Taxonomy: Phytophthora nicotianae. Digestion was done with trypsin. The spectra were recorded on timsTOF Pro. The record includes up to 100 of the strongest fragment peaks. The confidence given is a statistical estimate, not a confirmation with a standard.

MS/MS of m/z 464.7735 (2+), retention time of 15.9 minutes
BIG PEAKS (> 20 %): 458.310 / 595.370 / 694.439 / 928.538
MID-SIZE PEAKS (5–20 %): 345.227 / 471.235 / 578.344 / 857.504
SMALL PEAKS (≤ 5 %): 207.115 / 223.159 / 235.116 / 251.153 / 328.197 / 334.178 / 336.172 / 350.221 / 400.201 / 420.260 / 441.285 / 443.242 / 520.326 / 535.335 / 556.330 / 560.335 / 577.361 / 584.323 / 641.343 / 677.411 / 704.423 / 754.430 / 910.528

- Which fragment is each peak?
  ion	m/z
y3 +GLR	345.23
y4 +L	458.31
y5 +H	595.37
y6 +V	694.44
y7 +Y	857.50
b3 +AYV	334.18
b4 +H	471.24
b5 +L	584.32
b6 +G	641.34
b7 +L	754.43
y3-NH3	328.20
y4-NH3	441.29
y5-NH3	578.34
y6-NH3	677.41
a2	207.12
a4	443.24
a5	556.33
prec	928.54
int HL	251.15
int VHL	350.22
int YVH	400.20

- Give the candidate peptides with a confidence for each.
  AYVHLGLR, confident, 99%

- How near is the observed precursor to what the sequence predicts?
  A theoretical m/z of 464.7718 puts the error at +3.7 ppm.

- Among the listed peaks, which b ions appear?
  b3, b4, b5, b6 and b7.